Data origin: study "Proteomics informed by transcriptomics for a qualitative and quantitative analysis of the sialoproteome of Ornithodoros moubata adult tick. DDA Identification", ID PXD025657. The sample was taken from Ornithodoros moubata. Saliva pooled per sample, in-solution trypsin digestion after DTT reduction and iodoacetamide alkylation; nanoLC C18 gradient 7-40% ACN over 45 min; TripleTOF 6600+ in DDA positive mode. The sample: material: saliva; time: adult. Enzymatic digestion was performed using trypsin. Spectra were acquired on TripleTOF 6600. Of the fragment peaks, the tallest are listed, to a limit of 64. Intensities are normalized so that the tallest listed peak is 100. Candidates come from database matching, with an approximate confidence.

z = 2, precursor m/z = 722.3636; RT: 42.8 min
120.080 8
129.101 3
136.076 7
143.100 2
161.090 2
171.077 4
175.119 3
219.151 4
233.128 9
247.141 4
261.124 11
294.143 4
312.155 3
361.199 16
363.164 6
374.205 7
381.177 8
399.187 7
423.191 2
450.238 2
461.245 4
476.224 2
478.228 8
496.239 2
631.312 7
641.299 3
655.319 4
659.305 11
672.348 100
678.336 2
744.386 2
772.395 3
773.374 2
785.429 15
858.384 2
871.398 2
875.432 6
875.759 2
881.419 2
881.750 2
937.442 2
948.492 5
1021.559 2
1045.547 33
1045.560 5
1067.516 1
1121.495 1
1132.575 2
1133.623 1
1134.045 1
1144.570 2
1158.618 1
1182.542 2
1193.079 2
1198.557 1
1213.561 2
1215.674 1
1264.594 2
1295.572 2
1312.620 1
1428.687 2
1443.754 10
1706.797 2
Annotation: y1 +R at 175.12 | y2 +W at 361.20 | y3 +D at 476.22 | y5 +PV at 672.35 | y6 +I at 785.43 | y7 +Y at 948.49 | y8 +P at 1045.55 | y9 +S at 1132.58 | b3 +[Gln->pyro-Glu]-QVT at 312.16 | b4 +S at 399.19 | b5 +P at 496.24 | b6 +Y at 659.31 | b7 +I at 772.40 | y5-NH3 at 655.32 | b3-H2O at 294.14 | b4-H2O at 381.18 | b5-H2O at 478.23 | b6-H2O at 641.30 | a7 at 744.39 | internal PY-CO at 233.13 | internal PY at 261.12 | internal PYI at 374.21 | imm(Y) at 136.08
Proposed peptide: [Gln->pyro-Glu]-QVTSPYIPVDWR (confidence 99%)
Modified residues: cyclisation to pyroglutamate on the N-terminus
Formula: C68H98N16O19
Matched intensity: 71%
Bonds covered: 8 of 11
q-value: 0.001
Protein match: Troponin T (A0A1Z5L707)
Taxon: Ornithodoros moubata
Order taken from the database: Q1-T3, P8-V9